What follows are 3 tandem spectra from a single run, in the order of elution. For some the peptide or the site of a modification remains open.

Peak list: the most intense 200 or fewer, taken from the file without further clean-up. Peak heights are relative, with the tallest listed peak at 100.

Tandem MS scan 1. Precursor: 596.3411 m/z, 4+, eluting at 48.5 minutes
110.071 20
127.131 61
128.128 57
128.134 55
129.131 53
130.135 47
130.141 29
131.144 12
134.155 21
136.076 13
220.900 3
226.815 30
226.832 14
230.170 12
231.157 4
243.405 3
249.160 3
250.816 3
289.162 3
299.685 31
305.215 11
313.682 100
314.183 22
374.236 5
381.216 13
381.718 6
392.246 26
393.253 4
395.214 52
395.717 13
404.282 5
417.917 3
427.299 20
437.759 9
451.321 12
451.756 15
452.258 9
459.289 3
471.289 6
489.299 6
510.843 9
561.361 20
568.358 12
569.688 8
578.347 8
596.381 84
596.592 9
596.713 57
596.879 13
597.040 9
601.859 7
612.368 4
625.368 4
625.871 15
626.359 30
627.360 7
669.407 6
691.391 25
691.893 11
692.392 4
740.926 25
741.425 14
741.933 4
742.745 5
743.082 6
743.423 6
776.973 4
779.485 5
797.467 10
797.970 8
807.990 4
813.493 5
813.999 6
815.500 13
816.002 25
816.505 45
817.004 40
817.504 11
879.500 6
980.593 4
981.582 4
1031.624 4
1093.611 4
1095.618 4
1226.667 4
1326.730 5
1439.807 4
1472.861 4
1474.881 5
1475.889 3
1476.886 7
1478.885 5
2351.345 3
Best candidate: (+304.21)-SPHYIVMN(+0.98)DK(+304.21)K(+304.21)H
ID confidence: very high
Peak annotations:
110.071,immonium H
127.131,reporter
128.128,reporter
128.134,reporter
129.131,reporter
130.135,reporter
130.141,reporter
131.144,reporter
134.155,reporter
136.076,immonium Y
305.215,whole tag
313.682,b3++
314.183,b3++ isotope
392.246,b1+
393.253,b1+ isotope
395.214,b4++
395.717,b4++ isotope
451.756,b5++
452.258,b5++ isotope
471.289,b2-H2O+
489.299,b2+
510.843,y3++
568.358,y4++
625.871,y5++
626.359,b3+
627.360,b3+ isotope
691.391,y6++
691.893,y6++ isotope
692.392,y6++ 2nd isotope
740.926,y7++
741.425,y7++ isotope
741.933,y7++ 2nd isotope
797.467,y8++
797.970,y8++ isotope

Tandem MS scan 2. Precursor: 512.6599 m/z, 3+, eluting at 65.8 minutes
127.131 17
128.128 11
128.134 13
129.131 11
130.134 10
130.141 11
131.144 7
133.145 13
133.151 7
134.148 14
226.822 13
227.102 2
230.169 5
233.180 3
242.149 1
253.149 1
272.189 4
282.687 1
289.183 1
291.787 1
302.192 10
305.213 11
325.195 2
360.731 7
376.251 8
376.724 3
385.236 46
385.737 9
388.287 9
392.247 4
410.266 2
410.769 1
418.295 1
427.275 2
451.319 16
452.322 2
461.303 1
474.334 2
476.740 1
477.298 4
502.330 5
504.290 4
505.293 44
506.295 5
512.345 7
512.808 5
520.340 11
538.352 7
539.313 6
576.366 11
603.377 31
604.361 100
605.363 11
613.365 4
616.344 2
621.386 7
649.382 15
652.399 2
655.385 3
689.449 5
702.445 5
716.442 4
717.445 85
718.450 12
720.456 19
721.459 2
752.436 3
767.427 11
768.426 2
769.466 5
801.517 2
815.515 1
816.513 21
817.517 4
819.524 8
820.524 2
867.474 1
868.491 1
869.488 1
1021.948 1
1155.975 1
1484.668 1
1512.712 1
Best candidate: (+304.21)-AEVLVVT(-18.01)SK(+304.21)
ID confidence: low
Other candidates: (+304.21)-AEVLVVTS(-18.01)K(+304.21) (low)
Positional isomers that this scan does not fully resolve.
Peak annotations (first sequence):
127.131,reporter
128.128,reporter
128.134,reporter
129.131,reporter
130.134,reporter
130.141,reporter
131.144,reporter
133.145,reporter
133.151,reporter
134.148,reporter
302.192,y3-H2O++
305.213,whole tag
360.731,y4++
376.251,b1+
410.266,y5++
410.769,y5++ isotope
451.319,y1+
452.322,y1+ isotope
477.298,a2+
505.293,b2+
506.295,b2+ isotope
520.340,y2-H2O+
538.352,y2+
576.366,a3+
603.377,y3-H2O+
604.361,b3+
605.363,b3+ isotope
621.386,y3+
689.449,a4+
702.445,y4-H2O+
717.445,b4+
718.450,b4+ isotope
720.456,y4+
721.459,y4+ isotope
801.517,y5-H2O+
816.513,b5+
817.517,b5+ isotope
819.524,y5+
820.524,y5+ isotope

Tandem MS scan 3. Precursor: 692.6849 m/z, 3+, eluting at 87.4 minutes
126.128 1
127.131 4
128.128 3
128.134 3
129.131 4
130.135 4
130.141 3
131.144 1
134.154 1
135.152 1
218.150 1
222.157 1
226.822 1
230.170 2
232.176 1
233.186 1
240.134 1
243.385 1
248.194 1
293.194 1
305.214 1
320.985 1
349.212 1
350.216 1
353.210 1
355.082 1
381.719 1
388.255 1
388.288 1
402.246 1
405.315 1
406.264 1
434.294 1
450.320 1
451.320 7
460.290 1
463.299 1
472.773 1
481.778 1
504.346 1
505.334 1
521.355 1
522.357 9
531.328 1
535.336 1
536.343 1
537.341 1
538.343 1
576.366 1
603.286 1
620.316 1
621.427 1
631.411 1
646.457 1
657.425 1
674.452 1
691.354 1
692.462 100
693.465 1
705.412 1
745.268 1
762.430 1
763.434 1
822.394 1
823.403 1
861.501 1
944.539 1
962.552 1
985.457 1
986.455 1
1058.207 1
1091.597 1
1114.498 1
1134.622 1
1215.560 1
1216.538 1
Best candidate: (+304.21)-TVAEGVTEYMAW(+31.99)LNR
ID confidence: very low
Peak annotations:
126.128,reporter
127.131,reporter
128.128,reporter
128.134,reporter
129.131,reporter
130.135,reporter
130.141,reporter
131.144,reporter
134.154,reporter
135.152,reporter
305.214,whole tag
402.246,y3+
406.264,b1+
505.334,b2+
576.366,b3+
603.286,y4-NH3+
620.316,y4+
705.412,b4+
762.430,b5+
763.434,b5+ isotope
822.394,y6+
823.403,y6+ isotope
861.501,b6+
944.539,b7-H2O+
962.552,b7+
985.457,y7+
986.455,y7+ isotope
1091.597,b8+
1114.498,y8+
1215.560,y9+

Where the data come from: Digestion: trypsin. Instrument of acquisition: Orbitrap Fusion Lumos.